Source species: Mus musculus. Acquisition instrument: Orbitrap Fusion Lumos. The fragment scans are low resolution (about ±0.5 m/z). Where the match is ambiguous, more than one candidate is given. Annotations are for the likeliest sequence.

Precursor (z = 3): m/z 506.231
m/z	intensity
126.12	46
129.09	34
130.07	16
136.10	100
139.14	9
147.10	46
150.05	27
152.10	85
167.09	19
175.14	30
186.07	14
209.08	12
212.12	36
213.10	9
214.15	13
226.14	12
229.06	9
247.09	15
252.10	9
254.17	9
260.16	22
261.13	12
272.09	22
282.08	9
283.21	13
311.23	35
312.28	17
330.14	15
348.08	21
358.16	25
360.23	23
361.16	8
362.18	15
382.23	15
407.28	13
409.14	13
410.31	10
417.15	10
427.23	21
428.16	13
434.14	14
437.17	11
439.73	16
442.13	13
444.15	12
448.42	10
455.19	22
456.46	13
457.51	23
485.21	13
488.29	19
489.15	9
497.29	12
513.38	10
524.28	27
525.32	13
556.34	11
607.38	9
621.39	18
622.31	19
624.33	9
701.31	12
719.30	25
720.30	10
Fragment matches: 147.10: y1 +K, 261.13: y3 +GG, 358.16: y4 +P, 622.31: y6 +PS[Phospho], 719.30: y7 +P, 360.23: y7 2+, 175.14: b2 +SS, 272.09: b3 +P, 485.21: b5 +NV, 556.34: b6 +A, 448.42: b9 2+ +NQP, 129.09: y1-H2O, 186.07: y2-H2O, 427.23: y5-H3PO4, 524.28: y6-H3PO4, 311.23: y7-H3PO4 2+, 720.30: y7 M+1
Candidate: SSPNVANQPPS[Phospho]PGGK
Assignment confidence: confident
Other candidates: n/a
Molecular formula: C60H98N19O25P
Cleavages seen: 9 of 14
Protein match: Afadin (Afdn, Q9QZQ1)
Protein positions: 1172-1186
Organism: Mus musculus
Order taken from the database: N4-V5, N7-Q8, P10-S11